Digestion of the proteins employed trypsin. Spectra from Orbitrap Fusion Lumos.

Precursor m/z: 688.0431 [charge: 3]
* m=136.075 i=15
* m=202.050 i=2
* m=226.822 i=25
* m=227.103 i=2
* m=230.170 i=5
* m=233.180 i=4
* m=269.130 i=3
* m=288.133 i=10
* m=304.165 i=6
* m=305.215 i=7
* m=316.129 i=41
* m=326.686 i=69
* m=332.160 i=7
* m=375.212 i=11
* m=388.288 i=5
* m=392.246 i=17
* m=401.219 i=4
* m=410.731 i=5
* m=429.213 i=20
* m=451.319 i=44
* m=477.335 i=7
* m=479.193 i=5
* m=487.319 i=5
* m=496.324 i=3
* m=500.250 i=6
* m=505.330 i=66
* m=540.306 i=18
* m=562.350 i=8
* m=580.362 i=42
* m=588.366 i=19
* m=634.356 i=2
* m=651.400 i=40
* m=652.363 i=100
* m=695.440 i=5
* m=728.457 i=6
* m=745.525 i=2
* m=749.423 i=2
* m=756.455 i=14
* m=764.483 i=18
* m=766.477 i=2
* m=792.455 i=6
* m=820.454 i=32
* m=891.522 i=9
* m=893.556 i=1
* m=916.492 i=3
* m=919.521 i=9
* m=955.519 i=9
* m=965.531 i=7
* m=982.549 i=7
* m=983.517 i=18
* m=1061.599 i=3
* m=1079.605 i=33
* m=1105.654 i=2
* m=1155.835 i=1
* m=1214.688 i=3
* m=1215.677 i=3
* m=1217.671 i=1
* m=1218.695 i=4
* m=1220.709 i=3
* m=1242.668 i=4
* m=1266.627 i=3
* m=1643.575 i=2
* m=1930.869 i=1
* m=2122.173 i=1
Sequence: (tmtpro)-SIM(ox)PAYPW(diox)LAEK(tmtpro), 90%
Modified residues: a TMTpro tag on the N-terminus, oxidation on M3, dioxidation on W8 and a TMTpro tag on K12
Chemical formula: C83[13C]14H150N16[15N]4O26S
Calculated mass: 2061.1102 Da
Explained intensity: 77%
Backbone bonds with an ion: 11 of 11
Protein: cytochrome-c oxidase (fixN, Q6MK05)
Position in protein: 620-631
Species: Bdellovibrio bacteriovorus
Precursor neutral mass: 2061.107 Da
Fragment annotation: imm. Y (136.075), internal PW(diox)-CO (288.133), internal W(diox)L-CO (304.165), whole tag (305.215), internal PW(diox) (316.129), internal W(diox)L (332.160), b1+ (392.246), internal PW(diox)L (429.213), y1+ (451.319), a2+ (477.335), internal YPW(diox) (479.193), b2-H2O+ (487.319), internal PW(diox)LA (500.250), b2+ (505.330), y6++ (540.306), y2-H2O+ (562.350), y2+ (580.362), b3-CH4SO+ (588.366), b3-H2O+ (634.356), y3+ (651.400), b3+ (652.363), b4+ (749.423), b5-CH4SO+ (756.455), y4+ (764.483), a5+ (792.455), b5+ (820.454), b6-CH4SO+ (919.521), a6+ (955.519), y5-NH3+ (965.531), y5+ (982.549), b6+ (983.517), y6-H2O+ (1061.599), y6+ (1079.605), y7+ (1242.668)